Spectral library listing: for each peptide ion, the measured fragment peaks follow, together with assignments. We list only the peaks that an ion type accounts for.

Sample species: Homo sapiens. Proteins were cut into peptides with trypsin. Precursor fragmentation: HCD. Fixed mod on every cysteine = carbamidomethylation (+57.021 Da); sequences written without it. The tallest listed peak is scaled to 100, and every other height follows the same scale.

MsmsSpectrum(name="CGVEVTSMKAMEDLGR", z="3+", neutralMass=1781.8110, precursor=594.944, ms2=[(102.055, 6, "immonium E"), (104.053, 20, "immonium M"), (129.102, 100, "internal GV-CO"), (133.042, 26, "a1"), (157.097, 6, "internal GV"), (173.128, 15, "internal VT-CO"), (175.118, 13, "y1"), (190.065, 7, "a2"), (201.123, 44, "internal VT"), (218.059, 55, "b2"), (229.118, 20, "internal VE"), (260.143, 6, "internal MK"), (289.132, 15, "a3"), (317.128, 56, "b3"), (345.225, 45, "y3"), (446.171, 6, "b4"), (460.242, 19, "y8++"), (589.292, 18, "y5"), (619.793, 18, "y11++"), (669.328, 17, "y12++"), (669.827, 18, "y12++ 13C"), (720.330, 31, "y6"), (733.848, 16, "y13++"), (783.381, 7, "y14++"), (791.368, 67, "y7"), (811.890, 5, "y15++"), (919.457, 24, "y8"), (1050.490, 5, "y9"), (1137.530, 9, "y10"), (1238.577, 8, "y11")])
How sure: 0.99

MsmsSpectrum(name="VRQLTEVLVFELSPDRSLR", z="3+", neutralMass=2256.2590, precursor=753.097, ms2=[(120.081, 39, "immonium F"), (173.128, 10, "internal LS-CO"), (175.119, 65, "y1"), (201.124, 12, "internal LS"), (239.150, 36, "b2-NH3"), (256.177, 14, "b2"), (266.172, 100, "y4++"), (277.119, 13, "internal FE"), (288.203, 11, "y2"), (470.283, 21, "b8++"), (472.271, 48, "y8++"), (519.820, 11, "b9++"), (716.398, 12, "y12++"), (726.389, 25, "y6-NH3"), (727.422, 38, "b6"), (743.426, 35, "y6"), (747.089, 14, "p-H2O+++"), (747.426, 35, "p-NH3+++"), (765.939, 10, "y13++"), (813.421, 28, "y7-NH3"), (826.488, 30, "b7"), (880.983, 17, "y15++"), (926.505, 17, "y8-NH3"), (937.526, 16, "y16++"), (938.028, 34, "y16++ 13C"), (939.567, 40, "b8"), (1001.561, 39, "y17++"), (1038.642, 24, "b9"), (1042.085, 26, "b18++"), (1055.563, 12, "y9-NH3"), (1202.620, 15, "y10-NH3"), (1314.762, 26, "b11"), (1726.929, 25, "b15"), (1727.923, 31, "b15 13C")])
How sure: 0.99

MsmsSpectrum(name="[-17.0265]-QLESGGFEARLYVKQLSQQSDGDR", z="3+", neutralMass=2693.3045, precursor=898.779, ms2=[(136.076, 18, "immonium Y"), (175.119, 39, "y1"), (197.129, 18, "a2"), (225.124, 15, "b2"), (228.170, 6, "internal VK"), (242.150, 6, "internal QL"), (347.168, 70, "y3"), (354.167, 15, "b3"), (370.247, 8, "internal KQL"), (423.189, 6, "b4-H2O"), (462.196, 9, "y4"), (480.209, 10, "b5-H2O"), (529.750, 6, "b10++"), (549.227, 23, "y5"), (555.242, 20, "b6"), (558.257, 13, "y10-H2O++"), (567.259, 6, "y10++"), (631.312, 24, "y11++"), (677.285, 29, "y6"), (680.850, 7, "y12++"), (781.055, 15, "y21+++"), (788.322, 8, "y7-NH3"), (805.343, 23, "y7"), (836.425, 19, "b15-H2O++"), (845.434, 33, "b15++"), (887.958, 6, "y15-H2O++"), (892.376, 100, "y8"), (893.108, 45, "p-NH3+++"), (901.975, 20, "b16++"), (932.488, 15, "y16++"), (997.006, 9, "y17++"), (997.512, 14, "y17++ 13C"), (1005.461, 66, "y9"), (1058.491, 12, "b10"), (1099.058, 10, "y19++"), (1116.499, 16, "y10-NH3"), (1127.571, 18, "y20++"), (1133.521, 47, "y10"), (1171.581, 42, "b11"), (1174.583, 12, "b21++"), (1175.086, 24, "b21++ 13C"), (1260.610, 8, "b23++"), (1261.611, 27, "y11"), (1334.644, 32, "b12"), (1360.680, 7, "y12"), (1405.718, 13, "a13"), (1433.711, 58, "b13"), (1561.801, 23, "b14")])
How sure: 0.99

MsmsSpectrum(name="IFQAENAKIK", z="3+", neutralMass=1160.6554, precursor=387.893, ms2=[(120.081, 100, "immonium F"), (129.103, 59, "y1-H2O"), (130.087, 22, "y1-NH3"), (147.113, 77, "y1"), (233.165, 44, "a2"), (242.186, 4, "y2-H2O"), (260.198, 14, "y2"), (261.159, 8, "b2"), (276.135, 24, "internal FQ"), (315.130, 8, "internal AEN"), (386.168, 3, "internal AENA"), (427.266, 3, "internal NAKI"), (442.254, 34, "y8-H2O++"), (442.750, 50, "y8-NH3++"), (451.260, 3, "y8++"), (459.330, 11, "y4"), (524.794, 14, "y9++"), (573.374, 20, "y5"), (702.418, 17, "y6"), (773.452, 52, "y7"), (884.492, 3, "y8-NH3")])
How sure: 0.99